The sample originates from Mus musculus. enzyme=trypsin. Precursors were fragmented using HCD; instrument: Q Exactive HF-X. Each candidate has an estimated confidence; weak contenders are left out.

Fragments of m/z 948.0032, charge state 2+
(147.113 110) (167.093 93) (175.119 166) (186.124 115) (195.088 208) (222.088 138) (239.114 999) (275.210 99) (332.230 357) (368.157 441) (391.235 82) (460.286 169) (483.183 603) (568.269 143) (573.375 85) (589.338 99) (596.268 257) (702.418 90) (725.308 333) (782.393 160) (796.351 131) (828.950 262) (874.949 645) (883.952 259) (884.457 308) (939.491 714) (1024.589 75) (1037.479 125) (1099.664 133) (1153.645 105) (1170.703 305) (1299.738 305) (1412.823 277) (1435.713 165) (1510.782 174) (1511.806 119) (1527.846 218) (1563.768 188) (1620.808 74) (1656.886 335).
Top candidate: THEDIEAQIREIQGKK
Assignment confidence: very high
Matched intensity: 81%
Cleavages seen: 13 of 15
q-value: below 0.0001
From protein: Splicing factor 3B subunit 1 (Sf3b1, Q99NB9)
Position in protein: 7-22
Protein's organism: Mus musculus
Neutral mass: 1893.992 Da
Residues whose order the peaks leave open: T1-H2, Q8-I9
Annotated peaks: 147.113 y(1) | 186.124 GK internal | 239.114 b(2) | 275.210 y(2) | 332.230 y(3) | 368.157 b(3) | 460.286 y(4) | 483.183 b(4) | 568.269 a(5) | 573.375 y(5) | 596.268 b(5) | 702.418 y(6) | 725.308 b(6) | 782.393 b(13) 2+ | 796.351 b(7) | 828.950 y(14) 2+ | 874.949 b(15) 2+ | 939.491 parent-NH3 2+ | 1037.479 b(9) | 1099.664 y(9) | 1170.703 y(10) | 1299.738 y(11) | 1412.823 y(12) | 1435.713 b(12) | 1527.846 y(13) | 1563.768 b(13) | 1620.808 b(14) | 1656.886 y(14)